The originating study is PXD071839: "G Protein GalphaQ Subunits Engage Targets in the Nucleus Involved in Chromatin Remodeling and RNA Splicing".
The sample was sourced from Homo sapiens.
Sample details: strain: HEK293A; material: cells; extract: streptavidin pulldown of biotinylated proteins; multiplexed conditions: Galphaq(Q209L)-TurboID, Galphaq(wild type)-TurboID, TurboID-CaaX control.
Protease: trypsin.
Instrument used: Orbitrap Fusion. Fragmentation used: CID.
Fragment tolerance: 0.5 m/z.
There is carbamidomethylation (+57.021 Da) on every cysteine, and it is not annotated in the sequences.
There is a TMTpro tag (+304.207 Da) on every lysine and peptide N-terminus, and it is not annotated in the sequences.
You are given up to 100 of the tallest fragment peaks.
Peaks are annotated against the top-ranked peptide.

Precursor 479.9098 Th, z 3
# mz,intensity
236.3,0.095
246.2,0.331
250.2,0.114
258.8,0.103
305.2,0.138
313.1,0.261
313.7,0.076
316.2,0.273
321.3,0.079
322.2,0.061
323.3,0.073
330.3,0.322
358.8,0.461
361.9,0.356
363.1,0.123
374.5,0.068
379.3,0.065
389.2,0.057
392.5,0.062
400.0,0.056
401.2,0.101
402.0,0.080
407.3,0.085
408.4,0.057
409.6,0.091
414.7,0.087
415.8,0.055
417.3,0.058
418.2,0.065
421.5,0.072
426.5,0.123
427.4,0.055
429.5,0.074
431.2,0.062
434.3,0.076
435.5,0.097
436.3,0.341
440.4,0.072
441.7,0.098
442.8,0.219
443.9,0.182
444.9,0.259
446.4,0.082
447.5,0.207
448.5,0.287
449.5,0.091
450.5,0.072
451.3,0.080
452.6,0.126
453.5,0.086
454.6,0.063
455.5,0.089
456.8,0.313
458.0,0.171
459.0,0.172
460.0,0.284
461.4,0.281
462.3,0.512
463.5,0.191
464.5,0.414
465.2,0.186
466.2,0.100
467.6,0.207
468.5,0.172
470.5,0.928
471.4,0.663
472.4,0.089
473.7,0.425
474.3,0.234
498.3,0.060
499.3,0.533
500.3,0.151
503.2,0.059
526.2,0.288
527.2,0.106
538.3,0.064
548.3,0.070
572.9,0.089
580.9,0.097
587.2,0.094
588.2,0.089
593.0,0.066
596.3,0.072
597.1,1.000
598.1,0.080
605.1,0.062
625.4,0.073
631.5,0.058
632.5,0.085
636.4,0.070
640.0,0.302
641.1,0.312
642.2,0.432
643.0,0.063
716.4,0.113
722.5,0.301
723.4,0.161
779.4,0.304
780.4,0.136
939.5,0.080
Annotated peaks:
526.2 y4
625.4 y5 +V
313.1 y5^2
722.5 y6 +P
361.9 y6^2
779.4 y7 +G
939.5 y8 +C
470.5 y8^2
499.3 b2 +GH
250.2 b2^2
330.3 b3^2 +C
716.4 b4 +G
358.8 b4^2
407.3 b5^2 +P
456.8 b6^2 +V
538.3 b7^2 +Y
632.5 b9^2 +ST
572.9 b8-H2O^2
500.3 b2+i
527.2 y4+i
723.4 y6+i
780.4 y7+i
What it could be:
  GHCGPVYSTR, probability 99%
Modifications: only the fixed ones
Error: -5.5 ppm
Matched intensity: 30%
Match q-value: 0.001
Observed mass: 1436.708 Da
Order not shown by the fragments: G1-H2, S8-T9